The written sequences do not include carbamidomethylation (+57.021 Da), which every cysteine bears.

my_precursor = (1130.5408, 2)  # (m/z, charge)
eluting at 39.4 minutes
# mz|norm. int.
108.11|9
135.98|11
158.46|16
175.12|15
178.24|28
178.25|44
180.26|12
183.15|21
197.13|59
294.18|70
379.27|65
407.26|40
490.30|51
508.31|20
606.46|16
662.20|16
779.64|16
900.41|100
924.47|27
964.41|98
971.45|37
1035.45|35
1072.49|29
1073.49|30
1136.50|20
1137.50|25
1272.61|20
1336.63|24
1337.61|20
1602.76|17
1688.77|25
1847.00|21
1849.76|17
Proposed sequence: [Delta:H(2)C(2)]-LGPLTSSNQSLTAPTSNNEM[Oxidation]R 0.35
Measured neutral mass: 2259.067 Da
Interpreted peaks:
175.12  y1
964.41  y8
1035.45  y9
1136.50  y10
1336.63  y12
197.13  b2
294.18  b3
407.26  b4
508.31  b5
924.47  b9
900.41  y8-64
971.45  y9-64
1072.49  y10-64
1272.61  y12-64
490.30  b5-18
379.27  a4
1073.49  y10-64 isotope
1137.50  y10 isotope

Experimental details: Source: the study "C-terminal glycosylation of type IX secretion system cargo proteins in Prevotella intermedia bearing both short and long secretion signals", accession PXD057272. The material is from Prevotella intermedia ATCC 25611 = DSM 20706. Sample details: strain: ATCC 25611; medium: brain-heart infusion and tryptic soy broth with hemin, vitamin K and cysteine; time: 24 h growth. Digestion was done with trypsin. The instrument in this experiment was Orbitrap Fusion Lumos; ions were fragmented by HCD.